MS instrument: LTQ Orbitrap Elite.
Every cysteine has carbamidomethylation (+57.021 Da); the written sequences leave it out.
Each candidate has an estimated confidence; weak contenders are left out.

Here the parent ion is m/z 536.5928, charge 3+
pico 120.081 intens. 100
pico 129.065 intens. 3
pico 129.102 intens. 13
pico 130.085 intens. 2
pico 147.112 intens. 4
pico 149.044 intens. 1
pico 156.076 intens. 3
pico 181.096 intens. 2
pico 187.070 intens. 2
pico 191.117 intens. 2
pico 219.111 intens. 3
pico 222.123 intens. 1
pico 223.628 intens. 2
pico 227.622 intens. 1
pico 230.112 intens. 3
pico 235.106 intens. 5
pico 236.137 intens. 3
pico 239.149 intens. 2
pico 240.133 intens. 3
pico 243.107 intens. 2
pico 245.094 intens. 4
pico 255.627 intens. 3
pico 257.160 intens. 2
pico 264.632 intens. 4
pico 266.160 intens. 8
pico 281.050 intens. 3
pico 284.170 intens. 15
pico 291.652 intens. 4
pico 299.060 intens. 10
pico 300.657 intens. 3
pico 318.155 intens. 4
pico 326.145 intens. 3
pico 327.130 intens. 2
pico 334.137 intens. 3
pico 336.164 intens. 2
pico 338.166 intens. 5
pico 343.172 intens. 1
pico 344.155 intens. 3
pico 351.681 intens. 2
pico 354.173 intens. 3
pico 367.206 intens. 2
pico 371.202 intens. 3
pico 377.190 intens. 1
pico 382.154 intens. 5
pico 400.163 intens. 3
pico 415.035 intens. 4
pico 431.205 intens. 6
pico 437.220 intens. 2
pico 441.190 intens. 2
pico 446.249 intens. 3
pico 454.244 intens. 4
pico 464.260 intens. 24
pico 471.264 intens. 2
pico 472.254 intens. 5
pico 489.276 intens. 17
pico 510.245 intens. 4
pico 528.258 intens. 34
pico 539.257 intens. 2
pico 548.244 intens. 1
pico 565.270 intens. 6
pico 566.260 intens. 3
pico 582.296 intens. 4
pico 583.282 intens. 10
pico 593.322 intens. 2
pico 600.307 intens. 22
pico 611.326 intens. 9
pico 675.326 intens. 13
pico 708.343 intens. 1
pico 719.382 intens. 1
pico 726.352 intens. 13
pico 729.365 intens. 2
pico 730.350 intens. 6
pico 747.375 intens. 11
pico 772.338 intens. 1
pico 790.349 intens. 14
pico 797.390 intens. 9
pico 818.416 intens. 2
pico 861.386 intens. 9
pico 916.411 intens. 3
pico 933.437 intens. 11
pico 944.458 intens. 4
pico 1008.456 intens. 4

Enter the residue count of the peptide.
It has 13 residues.

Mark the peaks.
y1 147.112, y2 284.170, y3 431.205, y4 528.258, y4++ 264.632, y5 675.326, y5++ 338.166, y6 790.349, y7 861.386, y8 1008.456, b2 257.160, b3 371.202, b4 472.254, b5 600.307, b5++ 300.657, b6 747.375, b7 818.416, b8 933.437, y1-H2O 129.102, y1-NH3 130.085, y2-H2O 266.160, y3-CH4SO 367.206, y4-CH4SO 464.260, y4-H2O 510.245, y5-CH4SO 611.326, y6-CH4SO 726.352, y6-H2O 772.338, y7-CH4SO 797.390, y8-CH4SO 944.458, b2-H2O 239.149, b2-NH3 240.133, b2-H2O++ 120.081, b3-NH3 354.173, b4-H2O++ 227.622, b5-H2O 582.296, b5-NH3 583.282, b5-H2O++ 291.652, b6-H2O 729.365, b6-NH3 730.350, b8-NH3 916.411, a6 719.382, internal AD 187.070, internal FA-CO 191.117, internal FA 219.111, internal TQ 230.112, internal QN 243.107, internal PM(+15.99) 245.094, internal QNT-H2O 326.145, internal FAD 334.137, internal QNT 344.155, internal PM(+15.99)H 382.154

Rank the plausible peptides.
{"KQNTQFADFPM(+15.99)HK": "99%"}

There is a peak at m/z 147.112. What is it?
The peak at m/z 147.112 is y1: the last residue (K), charge 1+.